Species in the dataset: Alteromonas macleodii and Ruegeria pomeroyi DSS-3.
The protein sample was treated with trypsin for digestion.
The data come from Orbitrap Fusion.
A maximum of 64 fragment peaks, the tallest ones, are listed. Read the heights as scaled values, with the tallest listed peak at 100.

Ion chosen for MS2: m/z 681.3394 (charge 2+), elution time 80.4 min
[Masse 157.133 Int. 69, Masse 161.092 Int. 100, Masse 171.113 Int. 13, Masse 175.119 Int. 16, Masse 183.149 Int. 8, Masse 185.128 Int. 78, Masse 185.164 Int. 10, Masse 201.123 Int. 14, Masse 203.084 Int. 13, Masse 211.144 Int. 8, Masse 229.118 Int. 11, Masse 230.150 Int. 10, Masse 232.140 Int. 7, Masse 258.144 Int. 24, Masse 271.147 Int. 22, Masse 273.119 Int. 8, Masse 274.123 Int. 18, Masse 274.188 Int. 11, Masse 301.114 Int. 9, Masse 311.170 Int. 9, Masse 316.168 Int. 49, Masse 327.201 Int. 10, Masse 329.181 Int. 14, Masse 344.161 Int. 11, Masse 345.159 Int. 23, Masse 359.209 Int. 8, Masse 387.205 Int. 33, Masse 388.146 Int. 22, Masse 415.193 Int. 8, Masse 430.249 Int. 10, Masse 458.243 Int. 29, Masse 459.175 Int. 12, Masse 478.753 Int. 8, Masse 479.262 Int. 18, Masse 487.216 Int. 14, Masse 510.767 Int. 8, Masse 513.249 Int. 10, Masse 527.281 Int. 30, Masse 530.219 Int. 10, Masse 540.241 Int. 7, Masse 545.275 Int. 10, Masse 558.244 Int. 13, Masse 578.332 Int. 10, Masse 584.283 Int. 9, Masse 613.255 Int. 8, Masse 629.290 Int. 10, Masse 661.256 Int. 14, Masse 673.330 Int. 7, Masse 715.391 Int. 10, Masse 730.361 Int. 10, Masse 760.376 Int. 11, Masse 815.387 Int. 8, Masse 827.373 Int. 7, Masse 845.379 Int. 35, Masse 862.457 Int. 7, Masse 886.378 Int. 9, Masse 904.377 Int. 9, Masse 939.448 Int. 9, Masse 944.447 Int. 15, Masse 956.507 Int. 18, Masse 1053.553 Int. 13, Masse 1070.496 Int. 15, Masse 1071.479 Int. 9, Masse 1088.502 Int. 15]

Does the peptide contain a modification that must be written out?
The answer is no.

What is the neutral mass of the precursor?
From (m/z − 1.00728) × 2 we get 1360.664 Da.

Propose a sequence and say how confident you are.
AIMAASGQDVSGIAA (99%)

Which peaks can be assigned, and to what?
y2+ 161.092
y8+ 760.376
b2+ 185.128
b3+ 316.168
b4+ 387.205
b5+ 458.243
b6+ 545.275
b8+ 730.361
b9+ 845.379
b10+ 944.447
b12+ 1088.502
b7-H2O+ 584.283
b9-H2O+ 827.373
b12-H2O+ 1070.496
b12-NH3+ 1071.479
a2+ 157.133
a4+ 359.209
a5+ 430.249
internal GI 171.113
internal MA 203.084
internal SGI 258.144
internal SGQ 273.119
internal MAA 274.123
internal GQD 301.114
internal SGIA 329.181
internal SGQD 388.146

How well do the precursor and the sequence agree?
Theory gives m/z 681.3401; the error is then -1.0 ppm.

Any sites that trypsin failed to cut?
Missed cleavages: none.

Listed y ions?
y2 and y8.